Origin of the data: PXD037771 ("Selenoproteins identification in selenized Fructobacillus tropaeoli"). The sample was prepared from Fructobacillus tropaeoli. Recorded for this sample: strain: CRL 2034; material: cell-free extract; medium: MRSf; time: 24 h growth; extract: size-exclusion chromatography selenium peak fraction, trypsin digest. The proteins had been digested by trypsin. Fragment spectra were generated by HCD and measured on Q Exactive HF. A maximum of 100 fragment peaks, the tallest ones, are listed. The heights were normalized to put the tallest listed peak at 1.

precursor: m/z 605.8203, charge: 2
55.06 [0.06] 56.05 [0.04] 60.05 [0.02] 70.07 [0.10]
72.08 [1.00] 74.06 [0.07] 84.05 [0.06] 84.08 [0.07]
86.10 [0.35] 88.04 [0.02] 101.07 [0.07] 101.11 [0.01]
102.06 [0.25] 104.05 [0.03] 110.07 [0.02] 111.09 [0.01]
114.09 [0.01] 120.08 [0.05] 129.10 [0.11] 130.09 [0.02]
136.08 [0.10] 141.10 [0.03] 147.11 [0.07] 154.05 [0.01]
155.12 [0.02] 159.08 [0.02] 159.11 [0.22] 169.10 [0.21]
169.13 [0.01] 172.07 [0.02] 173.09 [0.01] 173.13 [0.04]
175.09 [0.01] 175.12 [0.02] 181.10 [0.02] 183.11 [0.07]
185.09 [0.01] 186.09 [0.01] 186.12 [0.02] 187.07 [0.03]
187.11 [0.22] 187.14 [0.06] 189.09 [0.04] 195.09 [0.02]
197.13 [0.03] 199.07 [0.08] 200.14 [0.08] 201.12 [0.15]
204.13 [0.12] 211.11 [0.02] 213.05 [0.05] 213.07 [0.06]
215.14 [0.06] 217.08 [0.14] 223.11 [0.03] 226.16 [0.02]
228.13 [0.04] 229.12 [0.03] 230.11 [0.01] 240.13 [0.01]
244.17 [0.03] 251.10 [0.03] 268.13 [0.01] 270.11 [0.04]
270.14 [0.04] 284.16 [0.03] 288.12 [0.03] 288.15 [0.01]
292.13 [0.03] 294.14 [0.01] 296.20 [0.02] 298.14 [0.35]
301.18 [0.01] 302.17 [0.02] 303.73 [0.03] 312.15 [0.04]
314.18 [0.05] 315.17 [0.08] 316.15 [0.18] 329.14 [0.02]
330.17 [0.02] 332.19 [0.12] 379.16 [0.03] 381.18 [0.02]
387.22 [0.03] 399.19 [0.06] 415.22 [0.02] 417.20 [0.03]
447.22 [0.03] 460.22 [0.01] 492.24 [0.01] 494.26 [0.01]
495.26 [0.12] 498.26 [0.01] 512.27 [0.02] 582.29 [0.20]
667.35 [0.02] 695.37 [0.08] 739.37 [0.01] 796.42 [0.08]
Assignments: [(60.05, "immonium S"), (72.08, "immonium V"), (74.06, "immonium T"), (84.05, "immonium E-H2O"), (84.08, "immonium K-NH3"), (86.10, "immonium L/I"), (101.07, "immonium Q"), (101.11, "immonium K"), (102.06, "immonium E"), (129.10, "y1-H2O"), (130.09, "y1-NH3"), (136.08, "immonium Y"), (147.11, "y1"), (159.11, "a2"), (169.10, "b2-H2O"), (173.13, "internal VT-CO"), (183.11, "internal VT-H2O"), (186.09, "internal QG"), (186.12, "y2-H2O"), (187.11, "b2"), (187.14, "internal TL-CO"), (189.09, "internal SE-CO"), (197.13, "internal TL-H2O"), (199.07, "internal SE-H2O"), (201.12, "internal VT"), (204.13, "y2"), (211.11, "internal EV-H2O"), (215.14, "internal TL"), (217.08, "internal SE"), (223.11, "internal SY-CO"), (229.12, "internal EV"), (251.10, "internal SY"), (284.16, "internal TLS-H2O"), (288.15, "a3"), (292.13, "internal YQ"), (298.14, "b3-H2O"), (302.17, "internal TLS"), (312.15, "internal EVT-H2O"), (314.18, "y3-H2O"), (315.17, "y3-NH3"), (316.15, "b3"), (330.17, "internal EVT"), (332.19, "y3"), (379.16, "internal SYQ"), (387.22, "a4"), (415.22, "b4"), (417.20, "internal SEVT"), (492.24, "internal LSYQ"), (495.26, "y4"), (498.26, "b5-H2O"), (582.29, "y5"), (695.37, "y6"), (796.42, "y7")]
Sequences that fit:
1. VSEVTLSYQGK - confident
Mods: none | Molecular formula: C53H87N13O19 | Theoretical neutral mass: 1209.6241 Da | Mass error: +1.6 ppm | Intensity explained: 81% | Backbone bonds with an ion: 9 of 10 | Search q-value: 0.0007 | Source protein: Phosphocarrier protein HPr (FTRO_0040660, A0A3F3H1B3) | Protein positions: 31-41 | Protein's organism: Fructobacillus tropaeoli | Precursor neutral mass: 1209.626 Da | Peptide ends: one end was not made by the enzyme